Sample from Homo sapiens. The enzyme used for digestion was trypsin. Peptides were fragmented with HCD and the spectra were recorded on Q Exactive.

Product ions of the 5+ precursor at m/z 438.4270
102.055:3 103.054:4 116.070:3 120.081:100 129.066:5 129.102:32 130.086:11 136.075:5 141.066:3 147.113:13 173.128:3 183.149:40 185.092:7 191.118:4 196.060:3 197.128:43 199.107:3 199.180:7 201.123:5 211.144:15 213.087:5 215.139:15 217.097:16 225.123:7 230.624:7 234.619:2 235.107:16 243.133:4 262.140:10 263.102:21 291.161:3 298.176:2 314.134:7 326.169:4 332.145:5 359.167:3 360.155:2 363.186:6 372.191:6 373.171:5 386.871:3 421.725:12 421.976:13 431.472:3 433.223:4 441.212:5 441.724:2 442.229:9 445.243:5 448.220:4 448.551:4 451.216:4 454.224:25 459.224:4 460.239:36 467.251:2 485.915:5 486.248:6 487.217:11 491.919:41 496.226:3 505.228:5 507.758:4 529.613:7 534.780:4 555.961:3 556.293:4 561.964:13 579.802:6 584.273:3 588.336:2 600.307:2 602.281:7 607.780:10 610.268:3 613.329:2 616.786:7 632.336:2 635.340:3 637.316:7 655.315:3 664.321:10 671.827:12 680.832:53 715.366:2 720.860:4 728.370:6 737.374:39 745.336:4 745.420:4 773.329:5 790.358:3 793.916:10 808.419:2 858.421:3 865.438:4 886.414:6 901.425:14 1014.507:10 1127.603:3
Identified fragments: [(147.113, "y1"), (262.140, "y2"), (363.186, "y3"), (460.239, "y4"), (230.624, "y4++"), (588.336, "y5"), (808.419, "y7"), (865.438, "y8"), (433.223, "y8++"), (579.802, "y10++"), (386.871, "y10+++"), (637.316, "y11++"), (680.832, "y12++"), (454.224, "y12+++"), (737.374, "y13++"), (491.919, "y13+++"), (793.916, "y14++"), (529.613, "y14+++"), (561.964, "y15+++"), (600.307, "y16+++"), (243.133, "b2"), (505.228, "b4"), (602.281, "b5"), (715.366, "b6"), (129.102, "y1-H2O"), (130.086, "y1-NH3"), (442.229, "y4-H2O"), (671.827, "y12-H2O++"), (728.370, "y13-H2O++"), (225.123, "b2-H2O"), (372.191, "b3-H2O"), (487.217, "b4-H2O"), (584.273, "b5-H2O"), (102.055, "a1"), (215.139, "a2"), (173.128, "IS-CO internal"), (183.149, "PI-CO internal"), (185.092, "DP-CO internal"), (199.107, "PT internal"), (201.123, "IS internal"), (211.144, "PI internal"), (213.087, "DP internal"), (235.107, "FD-CO internal"), (263.102, "FD internal"), (314.134, "PTD internal"), (326.169, "DPI internal"), (359.167, "SDR internal"), (360.155, "FDP internal"), (496.226, "SDRH internal"), (120.081, "imm(F)"), (136.075, "imm(Y)")]
First choice: ELFDPIISDRHGGYKPTDK
Match probability: 99%
Calculated mass: 2187.0960 Da | Bonds covered: 15 of 18 | Protein match: Creatine kinase M-type (CKM, P06732) | Observed mass: 2187.099 Da